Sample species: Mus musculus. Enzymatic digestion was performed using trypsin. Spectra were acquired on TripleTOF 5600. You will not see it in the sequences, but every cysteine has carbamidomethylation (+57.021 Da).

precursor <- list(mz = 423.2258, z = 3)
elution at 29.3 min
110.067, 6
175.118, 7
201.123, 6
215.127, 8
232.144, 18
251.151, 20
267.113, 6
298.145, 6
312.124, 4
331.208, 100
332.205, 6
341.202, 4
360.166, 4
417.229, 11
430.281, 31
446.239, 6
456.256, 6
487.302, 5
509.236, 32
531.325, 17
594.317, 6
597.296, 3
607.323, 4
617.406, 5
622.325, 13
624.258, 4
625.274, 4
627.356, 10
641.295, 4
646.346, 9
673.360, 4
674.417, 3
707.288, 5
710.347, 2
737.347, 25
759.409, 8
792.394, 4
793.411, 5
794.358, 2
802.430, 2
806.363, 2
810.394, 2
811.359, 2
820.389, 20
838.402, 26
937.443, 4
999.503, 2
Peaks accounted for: 175.118: y1+, 232.144: y2+, 331.208: y3+, 430.281: y4+, 531.325: y5+, 646.346: y6+, 251.151: b2+, 509.236: b4+, 622.325: b5+, 737.347: b6+, 838.402: b7+, 999.503: y9-H2O+, 360.166: b6-H2O++, 820.389: b7-H2O+, 417.229: parent-H2O+++, 201.123: internal TV
Putative IDs:
- IHEELDTVVGR [secure]
Modified residues: none
Formula: C54H90N16O19
From protein: Cytochrome P450 1A2 (Cyp1a2, P00186)
Observed mass: 1266.656 Da
Order not shown by the fragments: I1-H2